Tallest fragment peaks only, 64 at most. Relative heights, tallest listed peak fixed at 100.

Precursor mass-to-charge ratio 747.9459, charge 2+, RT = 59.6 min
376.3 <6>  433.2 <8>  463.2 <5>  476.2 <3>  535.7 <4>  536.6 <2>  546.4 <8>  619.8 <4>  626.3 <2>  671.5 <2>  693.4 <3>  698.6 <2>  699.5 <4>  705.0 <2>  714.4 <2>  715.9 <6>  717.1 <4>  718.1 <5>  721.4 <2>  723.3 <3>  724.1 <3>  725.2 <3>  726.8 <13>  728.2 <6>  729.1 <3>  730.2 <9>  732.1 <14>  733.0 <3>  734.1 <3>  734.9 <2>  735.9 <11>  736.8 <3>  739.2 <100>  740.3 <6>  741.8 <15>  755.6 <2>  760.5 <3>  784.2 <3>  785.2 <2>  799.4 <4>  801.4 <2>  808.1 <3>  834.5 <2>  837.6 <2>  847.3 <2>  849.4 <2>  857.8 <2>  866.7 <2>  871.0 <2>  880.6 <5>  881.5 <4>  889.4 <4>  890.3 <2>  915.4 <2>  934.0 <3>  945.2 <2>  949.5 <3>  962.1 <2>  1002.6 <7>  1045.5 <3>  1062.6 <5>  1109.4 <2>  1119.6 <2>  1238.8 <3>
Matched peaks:
433.2: y2
546.4: y3
760.5: y5
889.4: y6
1002.6: y7
1238.8: y9
949.5: b8
1062.6: b9
1119.6: b10
476.2: b4-NH3
1045.5: b9-NH3
739.2: precursor-H2O^2
890.3: y6 isotope
Leading candidate: QQHVIETLIGK(+229.16)
Confidence: 0.99
Monoisotopic mass: 1493.8769 Da; Matched intensity: 43%; Bonds covered: 7 of 10; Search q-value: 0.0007; Protein match: T-complex protein 1 subunit epsilon (CCT5, P48643)

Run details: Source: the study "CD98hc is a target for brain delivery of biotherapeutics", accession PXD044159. The sample was obtained from Homo sapiens. Protein digestion was performed with trypsin. Instrument = Orbitrap Fusion; fragmentation = CID. Fragment m/z values are accurate only to about 0.5.